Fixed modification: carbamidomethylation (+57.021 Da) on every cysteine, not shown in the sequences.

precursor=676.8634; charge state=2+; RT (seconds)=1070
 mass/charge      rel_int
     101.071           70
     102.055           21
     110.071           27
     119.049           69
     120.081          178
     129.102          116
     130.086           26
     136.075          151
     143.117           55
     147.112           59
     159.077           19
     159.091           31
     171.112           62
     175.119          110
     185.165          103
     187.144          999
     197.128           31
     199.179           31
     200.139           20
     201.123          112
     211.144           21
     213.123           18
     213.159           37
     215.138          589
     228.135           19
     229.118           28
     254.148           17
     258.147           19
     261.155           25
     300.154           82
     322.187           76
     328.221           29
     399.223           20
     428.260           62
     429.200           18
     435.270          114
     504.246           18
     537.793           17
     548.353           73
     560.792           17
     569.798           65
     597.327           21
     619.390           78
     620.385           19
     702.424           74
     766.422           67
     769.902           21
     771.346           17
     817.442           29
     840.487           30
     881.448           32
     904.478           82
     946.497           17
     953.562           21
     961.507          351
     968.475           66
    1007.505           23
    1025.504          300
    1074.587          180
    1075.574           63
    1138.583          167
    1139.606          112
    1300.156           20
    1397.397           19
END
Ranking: {"TLLGSDM[Oxidation]ALLFR": "secure"}
PTMs: oxidation on M7
Theoretical neutral mass: 1351.7170 Da
Intensity explained: 69%
Bonds covered: 10 of 11
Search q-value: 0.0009
Protein: Zinc-containing alcohol dehydrogenase (DDB_G0272184, Q75JW6)
Taxon: Dictyostelium discoideum
Order not shown by the fragments: T1-L2
Fragment assignments: {"y1": 175.119, "y2": 322.187, "y3": 435.270, "y4": 548.353, "y5": 619.390, "y6": 766.422, "y7": 881.448, "y8": 968.475, "y9": 1025.504, "y10": 1138.583, "y10^2": 569.798, "b2": 215.138, "b3": 328.221, "y6-CH4SO": 702.424, "y9-CH4SO": 961.507, "y9-H2O": 1007.505, "y9-H2O^2": 504.246, "y10-CH4SO": 1074.587, "y10-H2O^2": 560.792, "b2-H2O": 197.128, "a2": 187.144, "int LG-CO": 143.117, "int LG": 171.112, "Imm-F": 120.081}

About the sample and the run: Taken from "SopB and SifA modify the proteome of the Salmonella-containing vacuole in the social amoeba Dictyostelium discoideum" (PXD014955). The study's record names Dictyostelium discoideum and Salmonella enterica subsp. enterica serovar Typhimurium str. 14028S. Vacuole-enriched fractions run on NuPAGE 4-12% gel, each lane cut into 10 slices, reduced, alkylated, in-gel trypsin digestion, C18 desalting; nano-LC (EASY-nLC 1000, 15 cm C18, 30 min gradient) on Q Exactive Plus, DDA top-10 HCD. Conditions of this sample: fraction: gel slice 7. The digesting enzyme was trypsin. Fragmentation method: HCD.